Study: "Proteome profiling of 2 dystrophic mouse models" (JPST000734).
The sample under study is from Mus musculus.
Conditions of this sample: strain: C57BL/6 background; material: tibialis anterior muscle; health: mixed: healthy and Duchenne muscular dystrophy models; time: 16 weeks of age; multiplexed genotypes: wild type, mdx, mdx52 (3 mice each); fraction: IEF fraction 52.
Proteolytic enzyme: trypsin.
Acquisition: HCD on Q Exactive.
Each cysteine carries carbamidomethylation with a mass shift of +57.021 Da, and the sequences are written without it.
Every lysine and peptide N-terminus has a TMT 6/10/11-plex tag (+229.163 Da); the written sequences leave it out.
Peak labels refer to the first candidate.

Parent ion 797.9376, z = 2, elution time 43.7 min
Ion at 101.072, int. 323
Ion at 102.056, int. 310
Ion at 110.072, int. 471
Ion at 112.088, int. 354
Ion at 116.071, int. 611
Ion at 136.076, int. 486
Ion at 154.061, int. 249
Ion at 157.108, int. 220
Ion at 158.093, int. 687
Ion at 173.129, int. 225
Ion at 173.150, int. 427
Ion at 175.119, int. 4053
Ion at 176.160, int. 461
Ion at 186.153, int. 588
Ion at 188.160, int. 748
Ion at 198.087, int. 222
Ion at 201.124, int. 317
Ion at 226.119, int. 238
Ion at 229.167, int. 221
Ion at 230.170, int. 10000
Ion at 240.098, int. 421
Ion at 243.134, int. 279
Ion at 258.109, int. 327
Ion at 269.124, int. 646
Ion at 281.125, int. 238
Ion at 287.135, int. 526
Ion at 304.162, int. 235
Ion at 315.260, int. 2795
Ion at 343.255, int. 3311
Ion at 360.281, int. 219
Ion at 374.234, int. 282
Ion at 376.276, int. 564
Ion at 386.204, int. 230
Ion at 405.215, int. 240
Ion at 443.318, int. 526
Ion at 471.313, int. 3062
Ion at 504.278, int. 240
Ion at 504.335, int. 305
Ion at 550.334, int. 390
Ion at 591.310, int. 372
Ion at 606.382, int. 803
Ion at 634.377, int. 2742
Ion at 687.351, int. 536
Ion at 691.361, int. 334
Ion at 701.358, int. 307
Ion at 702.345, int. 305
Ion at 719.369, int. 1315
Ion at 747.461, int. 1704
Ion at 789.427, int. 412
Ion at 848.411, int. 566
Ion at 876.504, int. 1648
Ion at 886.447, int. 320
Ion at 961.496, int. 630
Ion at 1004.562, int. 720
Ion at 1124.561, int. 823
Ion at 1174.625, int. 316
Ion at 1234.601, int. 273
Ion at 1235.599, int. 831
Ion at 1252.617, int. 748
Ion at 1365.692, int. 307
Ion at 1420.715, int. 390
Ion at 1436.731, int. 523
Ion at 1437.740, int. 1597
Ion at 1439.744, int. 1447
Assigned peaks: 230.170 whole tag; 175.119 y1; 343.255 b1; 471.313 b2; 315.260 a1; 634.377 b3; 747.461 b4; 876.504 b5; 719.369 y6; 1235.599 y10-NH3; 1124.561 y9; 606.382 a3; 1252.617 y10; 1004.562 b6; 158.093 y1-NH3; 961.496 y8; 848.411 y7; 443.318 a2; 287.135 y2-NH3; 136.076 immonium Y; 240.098 int EQ-H2O; 789.427 parent-NH3 2+; 591.310 y5; 112.088 immonium R-NH3; 258.109 int EQ; 101.072 immonium Q; 201.124 int TV; 1174.625 b8-H2O; 102.056 immonium E; 701.358 y6-H2O; 702.345 y6-NH3; 243.134 int LE; 1234.601 y10-H2O; 405.215 int QYL; 504.278 y4; 304.162 y2; 386.204 y3-NH3; 173.129 int TV-CO; 157.108 y1-H2O
Sequence: IQYLEQSTVER [0.99]
Modified residues: only the fixed ones
Formula: C67[13C]4H116N17[15N]O23
Monoisotopic mass: 1593.8565 Da
Explained intensity: 78%
Backbone bonds with an ion: 9 of 10
Precursor neutral mass: 1593.861 Da